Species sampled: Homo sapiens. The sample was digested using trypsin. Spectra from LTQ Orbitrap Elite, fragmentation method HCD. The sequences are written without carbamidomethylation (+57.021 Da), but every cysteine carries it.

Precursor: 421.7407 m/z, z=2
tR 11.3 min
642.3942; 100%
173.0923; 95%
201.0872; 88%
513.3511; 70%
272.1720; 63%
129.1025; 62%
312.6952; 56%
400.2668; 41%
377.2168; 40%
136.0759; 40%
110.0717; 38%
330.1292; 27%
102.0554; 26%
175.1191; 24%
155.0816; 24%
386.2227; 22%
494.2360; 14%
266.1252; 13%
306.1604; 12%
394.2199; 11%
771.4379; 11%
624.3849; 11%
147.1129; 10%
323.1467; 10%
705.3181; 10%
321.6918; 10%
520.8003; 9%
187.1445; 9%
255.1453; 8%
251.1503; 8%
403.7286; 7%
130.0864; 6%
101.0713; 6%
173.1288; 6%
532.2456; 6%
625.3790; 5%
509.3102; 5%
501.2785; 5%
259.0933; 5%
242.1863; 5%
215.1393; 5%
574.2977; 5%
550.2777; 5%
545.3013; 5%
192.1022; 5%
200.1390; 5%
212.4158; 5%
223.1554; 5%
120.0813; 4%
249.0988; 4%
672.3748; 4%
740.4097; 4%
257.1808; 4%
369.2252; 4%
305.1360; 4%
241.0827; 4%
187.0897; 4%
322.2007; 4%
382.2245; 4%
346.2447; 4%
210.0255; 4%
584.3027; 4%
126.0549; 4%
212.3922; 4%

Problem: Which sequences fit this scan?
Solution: {"AEELKPR": "99%"}

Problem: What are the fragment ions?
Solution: imm. E = 102.06 | a2 = 173.09 | y1 = 175.12 | b2 = 201.09 | EE-H2O internal = 241.08 | LK internal = 242.19 | y2-NH3 = 255.15 | y4++ = 257.18 | EE internal = 259.09 | y2 = 272.17 | y5-H2O++ = 312.70 | b3 = 330.13 | y6-H2O++ = 377.22 | y6++ = 386.22 | y3 = 400.27 | y4 = 513.35 | y5-H2O = 624.38 | y5 = 642.39 | y6 = 771.44

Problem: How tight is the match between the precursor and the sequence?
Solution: The calculated m/z equals 421.7402; accordingly, the error equals +1.3 ppm.

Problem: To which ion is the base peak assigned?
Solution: m/z 642.3942, ion y5, the last 5 residues (ELKPR), charge 1+.